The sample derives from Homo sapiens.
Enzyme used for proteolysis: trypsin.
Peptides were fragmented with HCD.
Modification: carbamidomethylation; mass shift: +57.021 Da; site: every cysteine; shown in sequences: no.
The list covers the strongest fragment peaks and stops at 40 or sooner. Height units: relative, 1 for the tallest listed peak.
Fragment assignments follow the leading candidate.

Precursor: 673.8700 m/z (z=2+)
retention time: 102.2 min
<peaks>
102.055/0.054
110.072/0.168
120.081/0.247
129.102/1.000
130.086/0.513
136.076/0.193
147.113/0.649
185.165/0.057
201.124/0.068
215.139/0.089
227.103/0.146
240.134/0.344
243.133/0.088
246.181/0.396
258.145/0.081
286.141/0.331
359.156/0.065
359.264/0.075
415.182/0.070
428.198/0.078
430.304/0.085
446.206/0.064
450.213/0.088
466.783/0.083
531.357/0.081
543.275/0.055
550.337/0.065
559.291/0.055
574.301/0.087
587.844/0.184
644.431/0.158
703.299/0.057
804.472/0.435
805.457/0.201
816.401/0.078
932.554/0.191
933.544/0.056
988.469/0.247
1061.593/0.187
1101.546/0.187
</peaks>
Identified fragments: 147.113 y(1) +K, 246.181 y(2) +V, 359.264 y(3) +I, 430.304 y(4) +A, 531.357 y(5) +T, 644.431 y(6) +L, 804.472 y(7) +C, 932.554 y(8) +K, 466.783 y(8)^2, 1061.593 y(9) +E, 587.844 y(10)^2 +I, 286.141 b(3) +GDI, 415.182 b(4) +E, 543.275 b(5) +K, 703.299 b(6) +C, 816.401 b(7) +L, 988.469 b(9) +TA, 1101.546 b(10) +I, 129.102 y(1)-H2O, 130.086 y(1)-NH3, 450.213 b(8)-H2O^2, 258.145 a(3), 215.139 LT internal, 243.133 IE internal, 446.206 CLTA internal, 102.055 immonium E
Best candidate: GDIEKCLTAIVK
How sure: 99%
Modified residues: only the fixed ones
Molecular formula: C58H103N15O19S
Monoisotopic mass: 1345.7275 Da
Intensity explained: 75%
Protein match: Annexin A1 (ANXA1, P04083)
Position in protein: 258-269
Protein's organism: Homo sapiens
Measured neutral mass: 1345.725 Da